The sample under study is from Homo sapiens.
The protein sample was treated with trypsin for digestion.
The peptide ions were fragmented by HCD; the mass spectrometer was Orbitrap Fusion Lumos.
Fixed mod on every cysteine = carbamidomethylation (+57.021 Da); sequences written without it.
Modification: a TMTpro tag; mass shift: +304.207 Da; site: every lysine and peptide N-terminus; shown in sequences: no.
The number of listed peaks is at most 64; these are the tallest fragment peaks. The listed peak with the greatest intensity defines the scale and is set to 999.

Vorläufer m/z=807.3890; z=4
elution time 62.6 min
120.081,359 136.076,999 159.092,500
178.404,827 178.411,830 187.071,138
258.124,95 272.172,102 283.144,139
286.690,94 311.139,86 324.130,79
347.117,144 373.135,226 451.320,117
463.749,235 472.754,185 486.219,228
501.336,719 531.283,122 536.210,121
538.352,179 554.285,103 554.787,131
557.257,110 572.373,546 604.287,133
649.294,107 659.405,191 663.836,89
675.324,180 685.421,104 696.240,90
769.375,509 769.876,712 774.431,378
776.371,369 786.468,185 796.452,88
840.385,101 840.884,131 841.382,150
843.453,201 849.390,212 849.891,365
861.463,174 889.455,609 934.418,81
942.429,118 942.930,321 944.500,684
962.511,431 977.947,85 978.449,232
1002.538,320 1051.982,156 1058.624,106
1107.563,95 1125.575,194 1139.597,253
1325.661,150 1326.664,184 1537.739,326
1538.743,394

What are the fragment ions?
imm. Y 136.076, b2 501.336, y14^2+ isotope 769.876, b7-H2O 944.500, y8 889.455, b3 572.373, y14^2+ 769.375, imm. W 159.092, b7 962.511, y14 isotope 1538.743, b5 774.431, y7 776.371, y15^2+ isotope 849.891, imm. F 120.081, y14 1537.739, y9 1002.538, y10 1139.597, y15^2+ 849.390, b6-H2O 843.453, b8 1125.575, b4 659.405, y12 isotope 1326.664, y6 675.324, b6 861.463, y15-NH3^2+ isotope 841.382, y12 1325.661, WC internal 347.117, YF-CO internal 283.144, GE internal 187.071, y5 604.287, y15-NH3^2+ 840.884, PDGEH internal 536.210, y16^2+ 942.429, PDGEHI internal 649.294, y2 272.172, y15-H2O^2+ 840.385, b8-H2O 1107.563, AW internal 258.124, YF internal 311.139, y17^2+ 977.947, GEH internal 324.130

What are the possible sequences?
PVASDSTYFAWCPDGEHILTATCAPR, confident

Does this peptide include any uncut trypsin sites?
No site was missed.